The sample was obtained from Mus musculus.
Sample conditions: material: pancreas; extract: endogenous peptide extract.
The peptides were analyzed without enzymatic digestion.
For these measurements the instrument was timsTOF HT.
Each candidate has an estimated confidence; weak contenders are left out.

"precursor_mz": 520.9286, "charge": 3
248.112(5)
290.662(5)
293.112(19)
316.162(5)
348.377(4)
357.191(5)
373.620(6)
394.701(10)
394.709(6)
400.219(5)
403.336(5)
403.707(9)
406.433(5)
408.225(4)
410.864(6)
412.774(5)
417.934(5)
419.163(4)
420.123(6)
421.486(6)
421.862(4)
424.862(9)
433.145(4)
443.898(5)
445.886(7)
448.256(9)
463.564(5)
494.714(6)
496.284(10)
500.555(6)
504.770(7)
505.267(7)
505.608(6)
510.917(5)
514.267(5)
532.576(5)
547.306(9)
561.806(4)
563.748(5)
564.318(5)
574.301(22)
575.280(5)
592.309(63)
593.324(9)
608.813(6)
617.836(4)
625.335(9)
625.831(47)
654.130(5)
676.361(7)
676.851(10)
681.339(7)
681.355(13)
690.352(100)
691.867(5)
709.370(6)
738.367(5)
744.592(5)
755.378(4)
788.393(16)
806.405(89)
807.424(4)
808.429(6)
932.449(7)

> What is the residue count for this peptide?
It has 13 residues.

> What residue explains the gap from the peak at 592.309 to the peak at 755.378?
The residue matching the gap of 163.069 is tyrosine (Y), residue mass 163.063.

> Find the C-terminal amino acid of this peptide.
Tyrosine, symbol Y.

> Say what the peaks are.
mz,ion
690.352,b12++
806.405,y6
592.309,b6
625.831,b11++
574.301,b6-H2O
293.112,y2-H2O
788.393,y6-H2O
394.701,y6-H2O++
625.335,int PRLEE
403.707,y6++
448.256,b4
505.267,b9++ isotope
504.770,b9++
564.318,a6
575.280,b6-NH3
755.378,b7

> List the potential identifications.
#1 KFTAGSYPRLEEY - very strong, 99%

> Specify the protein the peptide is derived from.
Syncollin (Sycn, Q8VCK7), residues 102 to 114.

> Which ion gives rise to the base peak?
That's b12++ at m/z 690.352, in other words the first 12 residues (KFTAGSYPRLEE), charge 2+.

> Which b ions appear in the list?
b4, b6, b7, b9, b11 and b12.

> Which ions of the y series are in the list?
y6.